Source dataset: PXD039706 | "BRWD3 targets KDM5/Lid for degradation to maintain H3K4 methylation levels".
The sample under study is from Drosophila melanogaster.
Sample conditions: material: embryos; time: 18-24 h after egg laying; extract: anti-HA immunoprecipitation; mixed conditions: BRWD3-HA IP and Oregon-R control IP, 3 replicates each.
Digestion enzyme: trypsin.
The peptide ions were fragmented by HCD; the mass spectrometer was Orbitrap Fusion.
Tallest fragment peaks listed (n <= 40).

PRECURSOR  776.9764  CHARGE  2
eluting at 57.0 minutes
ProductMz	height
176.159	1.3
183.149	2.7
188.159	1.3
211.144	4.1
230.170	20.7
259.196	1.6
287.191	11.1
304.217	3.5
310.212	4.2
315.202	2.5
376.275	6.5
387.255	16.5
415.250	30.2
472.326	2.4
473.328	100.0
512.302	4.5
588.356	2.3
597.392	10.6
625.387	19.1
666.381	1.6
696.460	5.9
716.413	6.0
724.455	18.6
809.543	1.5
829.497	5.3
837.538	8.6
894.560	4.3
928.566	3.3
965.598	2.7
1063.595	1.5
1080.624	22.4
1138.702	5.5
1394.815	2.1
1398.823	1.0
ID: (tmt)-GQPIVLGADPK(tmt) (99%)
Modified residues: a TMT 6/10/11-plex tag on the N-terminus and a TMT 6/10/11-plex tag on K11; Chemical formula: C65[13C]8H123N15[15N]2O19; Precursor mass error: -0.5 ppm; Bonds covered: 10 of 10; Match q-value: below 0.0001
Interpreted peaks: int. PI-CO 183.149, int. PI 211.144, tag ion 230.170, a1 259.196, b1 287.191, int. PIV 310.212, y1 376.275, a2 387.255, b2 415.250, y2 473.328, b3 512.302, y3 588.356, a4 597.392, b4 625.387, a5 696.460, y5 716.413, b5 724.455, a6 809.543, y6 829.497, b6 837.538, b7 894.560, y7 928.566, b8 965.598, b9-NH3 1063.595, b9 1080.624, y9 1138.702